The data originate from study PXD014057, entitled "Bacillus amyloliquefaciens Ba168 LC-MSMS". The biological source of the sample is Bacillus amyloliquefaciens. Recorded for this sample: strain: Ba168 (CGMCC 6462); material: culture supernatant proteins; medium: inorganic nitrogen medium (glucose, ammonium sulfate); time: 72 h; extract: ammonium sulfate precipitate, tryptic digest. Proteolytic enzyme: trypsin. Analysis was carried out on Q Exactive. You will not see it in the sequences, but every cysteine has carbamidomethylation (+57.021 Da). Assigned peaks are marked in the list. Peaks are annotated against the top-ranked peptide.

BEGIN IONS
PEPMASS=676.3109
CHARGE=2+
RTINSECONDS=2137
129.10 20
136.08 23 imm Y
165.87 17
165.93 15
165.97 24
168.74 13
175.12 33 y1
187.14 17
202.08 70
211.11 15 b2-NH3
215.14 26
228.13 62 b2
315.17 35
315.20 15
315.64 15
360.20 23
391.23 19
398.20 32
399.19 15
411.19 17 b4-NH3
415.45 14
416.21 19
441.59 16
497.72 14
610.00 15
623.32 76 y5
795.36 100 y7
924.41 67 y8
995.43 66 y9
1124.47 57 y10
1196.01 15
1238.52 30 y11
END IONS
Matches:
- INEAEGDYGLDR (prob. 99%)
Chemical formula: C56H86N16O23
Precursor mass error: +1.5 ppm
Share of listed intensity explained: 55%
Backbone bonds with an ion: 7 of 11
Neutral mass: 1350.607 Da
Stretches of unproven order: G6-D7, Y8-D11